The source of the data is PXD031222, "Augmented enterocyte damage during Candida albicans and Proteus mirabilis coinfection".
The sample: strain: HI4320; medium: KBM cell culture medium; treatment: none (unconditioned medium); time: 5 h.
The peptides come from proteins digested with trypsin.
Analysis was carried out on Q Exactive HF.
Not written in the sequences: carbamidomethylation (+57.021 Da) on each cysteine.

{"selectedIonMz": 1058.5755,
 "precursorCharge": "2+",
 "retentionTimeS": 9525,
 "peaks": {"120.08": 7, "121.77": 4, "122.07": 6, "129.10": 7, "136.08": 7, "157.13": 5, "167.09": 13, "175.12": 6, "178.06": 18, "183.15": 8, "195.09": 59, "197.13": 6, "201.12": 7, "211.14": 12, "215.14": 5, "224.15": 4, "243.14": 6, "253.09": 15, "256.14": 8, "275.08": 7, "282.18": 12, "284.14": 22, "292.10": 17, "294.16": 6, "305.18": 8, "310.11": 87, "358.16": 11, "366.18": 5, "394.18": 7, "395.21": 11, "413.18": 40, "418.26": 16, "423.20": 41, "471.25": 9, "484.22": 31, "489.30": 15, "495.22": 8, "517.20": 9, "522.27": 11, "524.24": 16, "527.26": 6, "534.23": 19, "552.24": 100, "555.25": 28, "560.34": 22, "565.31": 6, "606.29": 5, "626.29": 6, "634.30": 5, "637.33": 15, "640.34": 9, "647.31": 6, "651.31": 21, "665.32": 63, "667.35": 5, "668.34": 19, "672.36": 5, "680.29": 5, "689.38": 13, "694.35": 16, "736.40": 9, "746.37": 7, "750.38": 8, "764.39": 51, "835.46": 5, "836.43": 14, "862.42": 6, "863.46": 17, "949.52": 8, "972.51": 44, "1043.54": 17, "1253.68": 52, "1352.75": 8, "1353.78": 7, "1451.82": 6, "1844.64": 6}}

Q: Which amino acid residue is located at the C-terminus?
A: K = lysine.

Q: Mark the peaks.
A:
305.18: y3
418.26: y4
489.30: y5
560.34: y6
689.38: y7
972.51: y9
1253.68: y12
1352.75: y13
1451.82: y14
195.09: b2
310.11: b3
423.20: b4
552.24: b5
665.32: b6
764.39: b7
863.46: b8
129.10: y1-H2O
672.36: y7-NH3
292.10: b3-H2O
534.23: b5-H2O
647.31: b6-H2O
167.09: a2
524.24: a5
637.33: a6
736.40: a7
183.15: int(PI-CO)
197.13: int(VP)
211.14: int(PI)
215.14: int(LE-CO)
243.14: int(LE)
253.09: int(HD)
256.14: int(PW-CO)
282.18: int(PIA)
284.14: int(PW)
358.16: int(DLE)
366.18: int(HDL)
413.18: int(PWE)
471.25: int(DLEI)
484.22: int(APWE)
495.22: int(HDLE)
555.25: int(PWEAA)
565.31: int(PIAPW)
668.34: int(PWEAAL)
694.35: int(PIAPWE)

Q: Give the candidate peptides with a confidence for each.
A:
* GHDLEIVVPIAPWEAALGTK - 99%